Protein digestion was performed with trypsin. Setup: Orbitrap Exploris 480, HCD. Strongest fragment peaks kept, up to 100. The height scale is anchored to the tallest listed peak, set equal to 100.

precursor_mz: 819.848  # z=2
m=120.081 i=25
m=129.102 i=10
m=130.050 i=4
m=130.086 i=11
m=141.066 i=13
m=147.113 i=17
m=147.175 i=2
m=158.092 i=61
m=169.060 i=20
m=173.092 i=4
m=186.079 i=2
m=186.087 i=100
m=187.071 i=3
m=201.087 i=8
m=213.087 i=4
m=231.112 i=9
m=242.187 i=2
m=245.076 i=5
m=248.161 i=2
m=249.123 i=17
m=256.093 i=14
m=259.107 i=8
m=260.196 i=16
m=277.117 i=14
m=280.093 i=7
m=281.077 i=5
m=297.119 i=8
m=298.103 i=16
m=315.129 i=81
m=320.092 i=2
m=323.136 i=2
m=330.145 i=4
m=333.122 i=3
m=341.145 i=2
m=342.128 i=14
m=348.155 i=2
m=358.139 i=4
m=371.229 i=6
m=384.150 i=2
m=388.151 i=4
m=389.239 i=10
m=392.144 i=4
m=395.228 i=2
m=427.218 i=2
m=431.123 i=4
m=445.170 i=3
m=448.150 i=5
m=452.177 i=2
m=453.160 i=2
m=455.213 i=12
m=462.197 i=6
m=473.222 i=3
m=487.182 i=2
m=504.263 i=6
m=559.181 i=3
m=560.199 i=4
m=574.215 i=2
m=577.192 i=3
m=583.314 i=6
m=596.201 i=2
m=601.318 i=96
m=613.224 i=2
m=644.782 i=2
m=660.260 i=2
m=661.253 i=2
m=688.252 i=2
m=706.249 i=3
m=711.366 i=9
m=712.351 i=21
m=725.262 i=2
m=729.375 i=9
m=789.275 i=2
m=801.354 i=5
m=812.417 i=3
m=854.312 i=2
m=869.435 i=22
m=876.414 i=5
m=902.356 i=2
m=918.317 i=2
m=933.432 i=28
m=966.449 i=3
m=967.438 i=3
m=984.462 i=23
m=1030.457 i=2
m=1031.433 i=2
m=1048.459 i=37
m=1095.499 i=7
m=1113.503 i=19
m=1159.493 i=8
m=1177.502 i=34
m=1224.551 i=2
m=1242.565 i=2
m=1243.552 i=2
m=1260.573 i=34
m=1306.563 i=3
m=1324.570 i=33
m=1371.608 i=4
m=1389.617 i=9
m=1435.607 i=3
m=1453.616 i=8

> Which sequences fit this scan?
NAEFEDGM(ox)QPDELK
Conf.: 99%

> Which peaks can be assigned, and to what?
- y1, 147.113
- y2, 260.196
- y3, 389.239
- y4, 504.263
- y5, 601.318
- y6, 729.375
- y7, 876.414
- y8, 933.432
- y9, 1048.459
- y10, 1177.502
- y11, 1324.570
- y12, 1453.616
- b2, 186.087
- b3, 315.129
- b4, 462.197
- y1-H2O, 129.102
- y1-NH3, 130.086
- y2-H2O, 242.187
- y3-H2O, 371.229
- y6-H2O, 711.366
- y6-NH3, 712.351
- y7-CH4SO, 812.417
- y8-CH4SO, 869.435
- y9-CH4SO, 984.462
- y9-H2O, 1030.457
- y9-NH3, 1031.433
- y10-CH4SO, 1113.503
- y10-H2O, 1159.493
- y11-CH4SO, 1260.573
- y11-H2O, 1306.563
- y12-CH4SO, 1389.617
- y12-H2O, 1435.607
- b2-NH3, 169.060
- b3-H2O, 297.119
- b3-NH3, 298.103
- b4-NH3, 445.170
- b5-NH3, 574.215
- b6-H2O, 688.252
- a2, 158.092
- internal AE-CO, 173.092
- internal AE, 201.087
- internal PD, 213.087
- internal ED, 245.076
- internal EF-CO, 249.123
- internal EF-H2O, 259.107
- internal EF, 277.117
- internal DGM(ox), 320.092
- internal AEF-H2O, 330.145
- internal GM(ox)Q, 333.122
- internal QPD, 341.145
- internal PDE, 342.128
- internal AEF, 348.155
- internal FED, 392.144
- internal DGM(ox)Q, 448.150
- internal PDEL, 455.213
- imm(F), 120.081

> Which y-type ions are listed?
y1, y2, y3, y4, y5, y6, y7, y8, y9, y10, y11 and y12.

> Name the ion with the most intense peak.
m/z 186.087 is labelled b2, which refers to the first 2 residues (NA), charge 1+.